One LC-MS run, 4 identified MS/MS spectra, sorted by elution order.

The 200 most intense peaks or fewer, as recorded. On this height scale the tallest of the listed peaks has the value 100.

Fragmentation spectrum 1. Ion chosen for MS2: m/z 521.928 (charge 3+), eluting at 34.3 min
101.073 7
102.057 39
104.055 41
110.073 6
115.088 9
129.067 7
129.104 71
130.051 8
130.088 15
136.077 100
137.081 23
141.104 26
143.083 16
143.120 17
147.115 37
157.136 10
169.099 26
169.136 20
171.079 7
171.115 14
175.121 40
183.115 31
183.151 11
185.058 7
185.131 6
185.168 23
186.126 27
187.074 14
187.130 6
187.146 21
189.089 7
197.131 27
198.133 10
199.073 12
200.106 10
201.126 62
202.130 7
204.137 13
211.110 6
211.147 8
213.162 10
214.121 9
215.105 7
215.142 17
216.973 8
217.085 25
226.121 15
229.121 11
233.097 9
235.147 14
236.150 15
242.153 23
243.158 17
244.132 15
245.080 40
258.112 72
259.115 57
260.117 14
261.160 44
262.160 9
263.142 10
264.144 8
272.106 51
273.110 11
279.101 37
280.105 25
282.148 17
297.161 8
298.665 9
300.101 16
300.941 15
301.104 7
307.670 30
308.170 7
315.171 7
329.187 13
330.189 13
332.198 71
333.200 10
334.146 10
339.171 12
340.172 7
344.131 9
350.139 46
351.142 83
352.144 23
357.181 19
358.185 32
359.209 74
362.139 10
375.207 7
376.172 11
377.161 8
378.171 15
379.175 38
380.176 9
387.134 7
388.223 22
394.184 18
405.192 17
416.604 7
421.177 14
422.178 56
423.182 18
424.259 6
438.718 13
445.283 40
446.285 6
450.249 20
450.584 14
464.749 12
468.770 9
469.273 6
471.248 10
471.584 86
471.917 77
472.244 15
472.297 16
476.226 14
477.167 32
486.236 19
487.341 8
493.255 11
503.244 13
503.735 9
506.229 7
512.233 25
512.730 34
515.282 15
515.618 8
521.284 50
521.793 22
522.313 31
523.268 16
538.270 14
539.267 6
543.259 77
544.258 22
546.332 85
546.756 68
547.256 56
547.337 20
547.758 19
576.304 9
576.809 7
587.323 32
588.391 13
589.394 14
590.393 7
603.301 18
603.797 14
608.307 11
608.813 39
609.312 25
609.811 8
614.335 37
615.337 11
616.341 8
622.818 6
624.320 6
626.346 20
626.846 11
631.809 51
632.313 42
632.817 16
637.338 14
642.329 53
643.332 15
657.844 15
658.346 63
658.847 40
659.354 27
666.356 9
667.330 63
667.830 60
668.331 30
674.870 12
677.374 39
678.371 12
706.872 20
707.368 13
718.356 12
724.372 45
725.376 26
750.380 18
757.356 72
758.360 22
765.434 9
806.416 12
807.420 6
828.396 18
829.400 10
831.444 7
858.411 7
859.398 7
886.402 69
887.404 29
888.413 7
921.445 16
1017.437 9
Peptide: AREEGVDEMTIANK via the M+1 peak, probability 99%
Fragment assignments:
m/z 102.057: imm(E)
m/z 104.055: imm(M)
m/z 129.104: y1-H2O
m/z 130.088: y1-NH3
m/z 147.115: y1
m/z 244.132: y2-NH3
m/z 261.160: y2
m/z 315.171: y3-NH3
m/z 330.189: y6-H2O^2+
m/z 332.198: y3
m/z 333.200: y3 isotope
m/z 445.283: y4
m/z 446.285: y4 isotope
m/z 486.236: b4
m/z 543.259: b5
m/z 544.258: b5 isotope
m/z 546.332: y5
m/z 547.337: y5 isotope
m/z 614.335: a6
m/z 615.337: a6 isotope
m/z 616.341: a6 2nd isotope
m/z 624.320: b6-H2O
m/z 642.329: b6
m/z 643.332: b6 isotope
m/z 677.374: y6
m/z 678.371: y6 isotope
m/z 757.356: b7
m/z 758.360: b7 isotope
m/z 806.416: y7
m/z 807.420: y7 isotope
m/z 858.411: a8
m/z 886.402: b8
m/z 887.404: b8 isotope
m/z 888.413: b8 2nd isotope
m/z 921.445: y8
m/z 1017.437: b9

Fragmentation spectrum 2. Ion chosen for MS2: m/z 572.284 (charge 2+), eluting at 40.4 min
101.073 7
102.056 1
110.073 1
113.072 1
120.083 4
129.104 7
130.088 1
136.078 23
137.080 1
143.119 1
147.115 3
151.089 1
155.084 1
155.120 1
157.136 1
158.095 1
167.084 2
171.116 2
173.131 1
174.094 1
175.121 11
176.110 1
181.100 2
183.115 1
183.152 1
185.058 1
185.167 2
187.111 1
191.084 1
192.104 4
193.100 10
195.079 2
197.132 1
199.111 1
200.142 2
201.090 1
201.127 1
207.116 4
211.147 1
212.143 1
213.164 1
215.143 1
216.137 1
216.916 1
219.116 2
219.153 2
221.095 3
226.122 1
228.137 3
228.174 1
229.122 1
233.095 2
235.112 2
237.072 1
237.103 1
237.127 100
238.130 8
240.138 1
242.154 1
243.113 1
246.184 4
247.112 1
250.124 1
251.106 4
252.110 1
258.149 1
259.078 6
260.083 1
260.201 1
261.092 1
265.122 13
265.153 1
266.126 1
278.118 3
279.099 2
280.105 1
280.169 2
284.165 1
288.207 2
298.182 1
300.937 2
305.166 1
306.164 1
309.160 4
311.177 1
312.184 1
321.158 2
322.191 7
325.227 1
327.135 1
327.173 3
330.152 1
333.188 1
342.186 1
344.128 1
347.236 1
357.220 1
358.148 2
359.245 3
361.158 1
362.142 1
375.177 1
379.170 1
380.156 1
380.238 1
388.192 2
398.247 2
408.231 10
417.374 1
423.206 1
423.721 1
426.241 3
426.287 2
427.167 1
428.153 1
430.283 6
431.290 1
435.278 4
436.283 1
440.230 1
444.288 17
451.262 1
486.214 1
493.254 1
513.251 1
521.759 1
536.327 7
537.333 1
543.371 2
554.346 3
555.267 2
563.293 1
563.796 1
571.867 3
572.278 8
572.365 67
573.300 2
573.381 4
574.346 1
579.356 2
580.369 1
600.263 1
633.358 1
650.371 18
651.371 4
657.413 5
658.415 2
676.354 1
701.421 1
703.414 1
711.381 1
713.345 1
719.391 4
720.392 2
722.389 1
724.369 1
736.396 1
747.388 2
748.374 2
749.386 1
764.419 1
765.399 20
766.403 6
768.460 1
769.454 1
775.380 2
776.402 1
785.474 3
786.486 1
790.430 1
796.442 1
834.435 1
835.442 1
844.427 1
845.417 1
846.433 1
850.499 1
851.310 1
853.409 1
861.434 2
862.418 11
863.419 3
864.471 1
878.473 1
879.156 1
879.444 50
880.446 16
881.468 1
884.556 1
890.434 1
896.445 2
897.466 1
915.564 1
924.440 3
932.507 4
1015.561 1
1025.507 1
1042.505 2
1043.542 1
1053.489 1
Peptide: TYNN(deam)NTIFR, probability 99%
Fragment assignments:
m/z 120.083: imm(F)
m/z 136.078: imm(Y)
m/z 137.080: imm(Y) isotope
m/z 158.095: y1-NH3
m/z 175.121: y1
m/z 197.132: int(TI-H2O)
m/z 215.143: int(TI)
m/z 237.127: a2
m/z 238.130: a2 isotope
m/z 247.112: b2-H2O
m/z 250.124: int(YN-CO)
m/z 265.122: b2
m/z 266.126: b2 isotope
m/z 278.118: int(YN)
m/z 305.166: y2-NH3
m/z 322.191: y2
m/z 361.158: b3-H2O
m/z 362.142: b3-NH3
m/z 379.170: b3
m/z 435.278: y3
m/z 436.283: y3 isotope
m/z 440.230: y7^2+
m/z 521.759: y8^2+
m/z 536.327: y4
m/z 537.333: y4 isotope
m/z 572.278: prec^2+
m/z 650.371: y5
m/z 651.371: y5 isotope
m/z 747.388: y6-H2O
m/z 748.374: y6-NH3
m/z 765.399: y6
m/z 766.403: y6 isotope
m/z 861.434: y7-H2O
m/z 862.418: y7-NH3
m/z 863.419: y7-NH3 isotope
m/z 879.444: y7
m/z 880.446: y7 isotope
m/z 1042.505: y8

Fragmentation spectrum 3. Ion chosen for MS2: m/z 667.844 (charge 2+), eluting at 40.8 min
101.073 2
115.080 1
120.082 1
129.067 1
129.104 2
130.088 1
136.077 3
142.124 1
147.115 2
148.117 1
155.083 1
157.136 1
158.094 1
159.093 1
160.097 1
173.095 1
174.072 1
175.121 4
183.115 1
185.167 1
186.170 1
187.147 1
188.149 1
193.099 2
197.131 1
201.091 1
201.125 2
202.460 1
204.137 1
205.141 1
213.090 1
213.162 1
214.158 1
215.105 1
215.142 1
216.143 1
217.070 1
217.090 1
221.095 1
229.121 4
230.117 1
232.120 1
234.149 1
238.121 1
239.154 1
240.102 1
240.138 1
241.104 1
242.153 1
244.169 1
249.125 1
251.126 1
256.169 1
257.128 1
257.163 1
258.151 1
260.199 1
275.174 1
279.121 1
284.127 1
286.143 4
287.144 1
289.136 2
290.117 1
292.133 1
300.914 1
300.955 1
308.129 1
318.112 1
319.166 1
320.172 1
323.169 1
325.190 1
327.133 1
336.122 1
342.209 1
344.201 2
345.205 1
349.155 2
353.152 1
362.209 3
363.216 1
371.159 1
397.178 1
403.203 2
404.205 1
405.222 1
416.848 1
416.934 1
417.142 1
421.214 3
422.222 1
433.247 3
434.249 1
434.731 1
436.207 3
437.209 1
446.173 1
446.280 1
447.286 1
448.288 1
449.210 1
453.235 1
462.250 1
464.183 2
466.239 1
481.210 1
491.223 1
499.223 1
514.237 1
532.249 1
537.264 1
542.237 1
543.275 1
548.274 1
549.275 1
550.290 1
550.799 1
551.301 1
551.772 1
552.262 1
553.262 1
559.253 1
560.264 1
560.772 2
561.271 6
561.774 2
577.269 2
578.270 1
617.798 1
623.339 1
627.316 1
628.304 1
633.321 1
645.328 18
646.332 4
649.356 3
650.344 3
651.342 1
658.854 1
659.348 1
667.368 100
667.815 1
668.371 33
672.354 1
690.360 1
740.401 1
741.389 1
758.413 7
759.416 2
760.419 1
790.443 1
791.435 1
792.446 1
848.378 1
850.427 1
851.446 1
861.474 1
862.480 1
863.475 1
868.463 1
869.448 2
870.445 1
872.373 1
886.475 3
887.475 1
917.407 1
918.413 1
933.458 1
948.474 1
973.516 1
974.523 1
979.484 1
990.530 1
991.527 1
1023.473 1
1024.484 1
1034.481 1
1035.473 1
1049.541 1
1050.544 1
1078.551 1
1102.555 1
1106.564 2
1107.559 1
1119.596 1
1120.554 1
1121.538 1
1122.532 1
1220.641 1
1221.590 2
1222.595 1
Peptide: IN(deam)GYQLPDASQK, probability 99%
Fragment assignments:
m/z 101.073: imm(Q)
m/z 129.104: y1-H2O
m/z 130.088: y1-NH3
m/z 136.077: imm(Y)
m/z 147.115: y1
m/z 148.117: y1 isotope
m/z 193.099: int(GY-CO)
m/z 201.125: a2
m/z 213.090: int(PD)
m/z 214.158: int(QL-CO)
m/z 221.095: int(GY)
m/z 229.121: b2
m/z 242.153: int(QL)
m/z 257.163: y2-H2O
m/z 258.151: a3
m/z 275.174: y2
m/z 284.127: int(PDA)
m/z 286.143: b3
m/z 287.144: b3 isotope
m/z 292.133: int(YQ)
m/z 323.169: y6^2+
m/z 336.122: int(N(deam)GY)
m/z 344.201: y3-H2O
m/z 345.205: y3-H2O isotope
m/z 349.155: int(GYQ)
m/z 362.209: y3
m/z 371.159: int(PDAS)
m/z 421.214: a4
m/z 433.247: y4
m/z 434.249: y4 isotope
m/z 434.731: y8-H2O^2+
m/z 449.210: b4
m/z 464.183: int(N(deam)GYQ)
m/z 499.223: int(PDASQ)
m/z 548.274: y5
m/z 549.275: a5
m/z 577.269: b5
m/z 578.270: b5 isotope
m/z 627.316: y6-H2O
m/z 628.304: y6-NH3
m/z 645.328: y6
m/z 646.332: y6 isotope
m/z 690.360: b6
m/z 740.401: y7-H2O
m/z 741.389: y7-NH3
m/z 758.413: y7
m/z 759.416: y7 isotope
m/z 760.419: y7 2nd isotope
m/z 868.463: y8-H2O
m/z 869.448: y8-NH3
m/z 870.445: y8-NH3 isotope
m/z 886.475: y8
m/z 887.475: y8 isotope
m/z 1049.541: y9
m/z 1050.544: y9 isotope
m/z 1106.564: y10
m/z 1107.559: y10 isotope
m/z 1221.590: y11
m/z 1222.595: y11 isotope

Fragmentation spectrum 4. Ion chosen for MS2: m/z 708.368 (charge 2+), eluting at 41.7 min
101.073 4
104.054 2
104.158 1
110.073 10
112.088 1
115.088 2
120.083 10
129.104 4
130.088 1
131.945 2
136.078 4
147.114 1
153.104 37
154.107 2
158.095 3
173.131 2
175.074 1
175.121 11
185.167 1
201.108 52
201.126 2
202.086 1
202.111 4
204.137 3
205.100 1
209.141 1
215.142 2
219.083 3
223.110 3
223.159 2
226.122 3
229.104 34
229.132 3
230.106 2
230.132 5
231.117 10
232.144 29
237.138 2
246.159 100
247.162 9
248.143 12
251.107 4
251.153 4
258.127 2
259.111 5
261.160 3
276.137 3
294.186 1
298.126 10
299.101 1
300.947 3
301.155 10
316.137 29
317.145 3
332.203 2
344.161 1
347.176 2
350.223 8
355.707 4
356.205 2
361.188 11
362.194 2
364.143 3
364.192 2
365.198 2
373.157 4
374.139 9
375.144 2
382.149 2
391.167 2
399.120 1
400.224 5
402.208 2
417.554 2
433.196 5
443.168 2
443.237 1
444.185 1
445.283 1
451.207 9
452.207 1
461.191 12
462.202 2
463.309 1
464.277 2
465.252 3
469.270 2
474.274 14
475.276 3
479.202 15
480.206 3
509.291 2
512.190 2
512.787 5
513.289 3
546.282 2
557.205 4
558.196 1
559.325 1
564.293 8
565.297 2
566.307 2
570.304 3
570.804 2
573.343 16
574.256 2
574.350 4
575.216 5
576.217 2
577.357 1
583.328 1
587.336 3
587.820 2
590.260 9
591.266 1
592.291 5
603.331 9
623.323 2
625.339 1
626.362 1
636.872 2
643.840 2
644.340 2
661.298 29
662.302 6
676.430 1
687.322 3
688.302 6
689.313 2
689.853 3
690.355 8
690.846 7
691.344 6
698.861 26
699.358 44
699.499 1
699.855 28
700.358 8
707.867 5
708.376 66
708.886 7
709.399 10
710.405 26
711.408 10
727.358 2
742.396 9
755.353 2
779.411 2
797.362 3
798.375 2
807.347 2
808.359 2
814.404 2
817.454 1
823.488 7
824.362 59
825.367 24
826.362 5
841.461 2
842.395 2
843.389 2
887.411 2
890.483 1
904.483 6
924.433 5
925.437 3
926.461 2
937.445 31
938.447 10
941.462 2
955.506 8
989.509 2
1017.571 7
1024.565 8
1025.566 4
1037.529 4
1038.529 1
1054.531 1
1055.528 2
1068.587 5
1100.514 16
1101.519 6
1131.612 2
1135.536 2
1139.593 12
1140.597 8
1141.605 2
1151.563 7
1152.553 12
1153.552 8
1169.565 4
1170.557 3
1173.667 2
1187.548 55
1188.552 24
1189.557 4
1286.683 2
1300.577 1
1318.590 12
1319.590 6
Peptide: QFDSNLHVIDAR via the M+1 peak, probability 99%
Fragment assignments:
m/z 101.073: a1
m/z 110.073: imm(H)
m/z 112.088: imm(R-NH3)
m/z 120.083: imm(F)
m/z 158.095: y1-NH3
m/z 175.121: y1
m/z 202.086: int(SN)
m/z 209.141: int(HV-CO)
m/z 223.159: int(LH-CO)
m/z 229.132: y2-NH3
m/z 237.138: int(HV)
m/z 246.159: y2
m/z 247.162: y2 isotope
m/z 248.143: a2
m/z 251.153: int(LH)
m/z 258.127: b2-H2O
m/z 259.111: b2-NH3
m/z 276.137: b2
m/z 344.161: y3-NH3
m/z 350.223: int(LHV)
m/z 355.707: y6^2+
m/z 356.205: y6^2+ isotope
m/z 361.188: y3
m/z 362.194: y3 isotope
m/z 365.198: int(NLH)
m/z 373.157: b3-H2O
m/z 374.139: b3-NH3
m/z 375.144: b3-NH3 isotope
m/z 391.167: b3
m/z 463.309: int(LHVI)
m/z 465.252: int(HVID)
m/z 469.270: y8^2+
m/z 474.274: y4
m/z 475.276: y4 isotope
m/z 512.787: y9^2+
m/z 513.289: y9^2+ isotope
m/z 570.304: y10^2+
m/z 570.804: y10^2+ isotope
m/z 573.343: y5
m/z 574.350: y5 isotope
m/z 575.216: b5-NH3
m/z 576.217: b5-NH3 isotope
m/z 643.840: y11^2+
m/z 644.340: y11^2+ isotope
m/z 687.322: b6-H2O
m/z 688.302: b6-NH3
m/z 698.861: prec-H2O^2+
m/z 699.358: prec-NH3^2+
m/z 699.855: prec-NH3^2+ isotope
m/z 700.358: prec-NH3^2+ 2nd isotope
m/z 707.867: prec^2+
m/z 710.405: y6
m/z 711.408: y6 isotope
m/z 823.488: y7
m/z 842.395: b7
m/z 924.433: b8-NH3
m/z 925.437: b8-NH3 isotope
m/z 941.462: b8
m/z 1024.565: y9
m/z 1025.566: y9 isotope
m/z 1037.529: b9-NH3
m/z 1038.529: b9-NH3 isotope
m/z 1054.531: b9
m/z 1055.528: b9 isotope
m/z 1139.593: y10
m/z 1140.597: y10 isotope
m/z 1141.605: y10 2nd isotope
m/z 1151.563: b10-H2O
m/z 1152.553: b10-NH3
m/z 1153.552: b10-NH3 isotope
m/z 1169.565: b10
m/z 1286.683: y11

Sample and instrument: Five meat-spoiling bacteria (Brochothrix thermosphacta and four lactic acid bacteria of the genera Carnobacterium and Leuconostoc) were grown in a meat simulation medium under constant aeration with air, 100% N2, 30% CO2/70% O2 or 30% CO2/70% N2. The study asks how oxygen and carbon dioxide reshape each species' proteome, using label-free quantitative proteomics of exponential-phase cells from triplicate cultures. Sample conditions: material: bacterial cells; medium: meat simulation medium; time: exponential growth phase. Cleavage enzyme: trypsin. How were the spectra acquired? On Q Exactive HF-X, using HCD.